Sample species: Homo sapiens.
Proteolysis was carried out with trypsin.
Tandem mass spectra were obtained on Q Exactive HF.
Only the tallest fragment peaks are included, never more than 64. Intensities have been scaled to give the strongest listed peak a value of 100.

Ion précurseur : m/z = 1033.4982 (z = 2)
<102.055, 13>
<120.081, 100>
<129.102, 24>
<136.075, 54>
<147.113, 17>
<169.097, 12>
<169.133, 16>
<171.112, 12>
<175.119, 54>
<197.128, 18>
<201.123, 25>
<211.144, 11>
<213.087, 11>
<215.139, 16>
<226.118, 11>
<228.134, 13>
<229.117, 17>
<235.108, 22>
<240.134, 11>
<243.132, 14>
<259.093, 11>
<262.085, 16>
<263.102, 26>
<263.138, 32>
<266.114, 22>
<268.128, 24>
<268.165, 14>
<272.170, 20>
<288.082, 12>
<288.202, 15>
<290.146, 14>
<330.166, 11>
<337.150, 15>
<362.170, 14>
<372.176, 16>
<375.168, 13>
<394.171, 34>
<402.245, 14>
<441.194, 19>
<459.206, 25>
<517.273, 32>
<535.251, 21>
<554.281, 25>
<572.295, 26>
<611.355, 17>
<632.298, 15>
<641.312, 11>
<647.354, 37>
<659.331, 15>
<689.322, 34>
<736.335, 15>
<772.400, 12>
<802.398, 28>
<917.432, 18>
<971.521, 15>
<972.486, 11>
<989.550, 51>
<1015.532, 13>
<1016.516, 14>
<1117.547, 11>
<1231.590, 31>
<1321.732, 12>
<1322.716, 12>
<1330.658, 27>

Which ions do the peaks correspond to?
y1 (175.12), y2 (288.20), y3 (402.25), y4 (517.27), y5 (632.30), y6 (689.32), y7 (802.40), y8 (917.43), y10 (1117.55), y11 (1231.59), y12 (1330.66), b2 (263.10), b3 (362.17), b6 (736.34), a2 (235.11), internal GN(deam)D (288.08), internal M(ox)NL (375.17), Imm-F (120.08)

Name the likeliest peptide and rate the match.
DFVM(ox)NLVNSLDIGN(deam)DNIR (0.98)

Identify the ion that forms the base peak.
The ion observed at m/z 120.081 is Imm-F. It represents the immonium ion of phenylalanine.

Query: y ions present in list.
y1, y2, y3, y4, y5, y6, y7, y8, y10, y11 and y12.